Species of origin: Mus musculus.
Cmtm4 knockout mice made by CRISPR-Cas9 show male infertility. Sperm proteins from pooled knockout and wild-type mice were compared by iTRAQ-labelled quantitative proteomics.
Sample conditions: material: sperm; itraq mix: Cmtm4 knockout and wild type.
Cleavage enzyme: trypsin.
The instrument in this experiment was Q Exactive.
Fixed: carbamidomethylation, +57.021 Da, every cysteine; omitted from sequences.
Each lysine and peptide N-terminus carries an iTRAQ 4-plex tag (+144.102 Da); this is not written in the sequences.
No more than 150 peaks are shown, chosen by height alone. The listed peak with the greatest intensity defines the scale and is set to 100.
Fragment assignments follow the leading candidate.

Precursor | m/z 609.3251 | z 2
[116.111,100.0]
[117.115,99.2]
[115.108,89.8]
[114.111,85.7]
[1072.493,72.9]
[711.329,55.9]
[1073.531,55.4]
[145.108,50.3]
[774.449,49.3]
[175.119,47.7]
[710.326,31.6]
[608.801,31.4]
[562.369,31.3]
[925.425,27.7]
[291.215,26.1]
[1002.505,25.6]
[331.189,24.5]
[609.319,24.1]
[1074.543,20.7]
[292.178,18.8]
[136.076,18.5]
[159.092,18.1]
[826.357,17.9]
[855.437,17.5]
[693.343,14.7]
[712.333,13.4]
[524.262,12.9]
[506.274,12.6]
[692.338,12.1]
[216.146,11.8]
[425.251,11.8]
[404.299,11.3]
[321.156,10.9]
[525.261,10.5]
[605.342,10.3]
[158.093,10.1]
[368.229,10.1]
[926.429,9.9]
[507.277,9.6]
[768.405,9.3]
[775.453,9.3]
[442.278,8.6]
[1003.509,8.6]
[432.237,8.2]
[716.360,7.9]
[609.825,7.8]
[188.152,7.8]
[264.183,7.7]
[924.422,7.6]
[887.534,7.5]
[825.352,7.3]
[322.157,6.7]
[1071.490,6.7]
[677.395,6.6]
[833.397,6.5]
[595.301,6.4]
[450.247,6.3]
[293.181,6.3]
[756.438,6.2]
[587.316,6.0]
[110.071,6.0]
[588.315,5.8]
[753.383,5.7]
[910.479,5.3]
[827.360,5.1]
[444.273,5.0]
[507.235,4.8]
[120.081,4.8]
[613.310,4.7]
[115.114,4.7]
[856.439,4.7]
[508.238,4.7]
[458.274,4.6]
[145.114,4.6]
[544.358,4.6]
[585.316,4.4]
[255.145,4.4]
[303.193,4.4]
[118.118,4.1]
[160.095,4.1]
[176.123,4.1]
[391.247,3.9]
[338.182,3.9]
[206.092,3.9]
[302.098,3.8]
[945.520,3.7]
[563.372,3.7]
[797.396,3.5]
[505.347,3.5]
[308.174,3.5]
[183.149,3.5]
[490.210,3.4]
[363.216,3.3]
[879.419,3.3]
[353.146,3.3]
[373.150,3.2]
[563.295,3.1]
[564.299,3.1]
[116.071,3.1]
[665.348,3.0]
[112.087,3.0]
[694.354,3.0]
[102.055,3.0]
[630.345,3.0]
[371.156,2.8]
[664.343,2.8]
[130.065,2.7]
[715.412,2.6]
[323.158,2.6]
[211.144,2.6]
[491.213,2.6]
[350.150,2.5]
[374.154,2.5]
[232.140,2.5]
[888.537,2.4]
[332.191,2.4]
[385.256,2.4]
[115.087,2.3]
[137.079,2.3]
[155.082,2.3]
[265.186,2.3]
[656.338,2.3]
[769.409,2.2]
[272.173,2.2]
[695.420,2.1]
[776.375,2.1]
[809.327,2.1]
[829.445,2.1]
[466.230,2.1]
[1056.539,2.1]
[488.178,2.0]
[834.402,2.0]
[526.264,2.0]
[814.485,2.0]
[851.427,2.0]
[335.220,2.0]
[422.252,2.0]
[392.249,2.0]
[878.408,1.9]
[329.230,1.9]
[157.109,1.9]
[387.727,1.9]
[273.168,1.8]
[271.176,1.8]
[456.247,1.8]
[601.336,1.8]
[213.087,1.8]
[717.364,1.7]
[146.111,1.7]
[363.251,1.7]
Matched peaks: 175.119 (y1 +R), 385.256 (y3 +PL), 442.278 (y4 +G), 605.342 (y5 +Y), 768.405 (y6 +Y), 855.437 (y7 +S), 1002.505 (y8 +F), 216.146 (b1 +A), 363.216 (b2 +F), 450.247 (b3 +S), 613.310 (b4 +Y), 776.375 (b5 +Y), 833.397 (b6 +G), 157.109 (y1-H2O), 158.093 (y1-NH3), 271.176 (y2-NH3), 368.229 (y3-NH3), 425.251 (y4-NH3), 432.237 (b3-H2O), 595.301 (b4-H2O), 188.152 (a1), 335.220 (a2), 422.252 (a3), 585.316 (a4), 112.087 (R-NH3 immonium), 120.081 (F immonium), 136.076 (Y immonium), 145.108 (whole tag), 114.111 (reporter), 115.108 (reporter), 115.114 (reporter), 116.111 (reporter), 117.115 (reporter), 118.118 (reporter 13C), 137.079 (Y immonium 13C), 146.111 (whole tag 13C), 176.123 (y1 13C), 769.409 (y6 13C), 834.402 (b6 13C), 856.439 (y7 13C), 1003.509 (y8 13C)
Suggested sequence: AFSYYGPLR
Estimated confidence: 99%
Modified residues: only the fixed ones; Formula: C56[13C]3H84N13[15N]O14; Error: -0.5 ppm; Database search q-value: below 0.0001; Taxon: Mus musculus; Precursor neutral mass: 1216.636 Da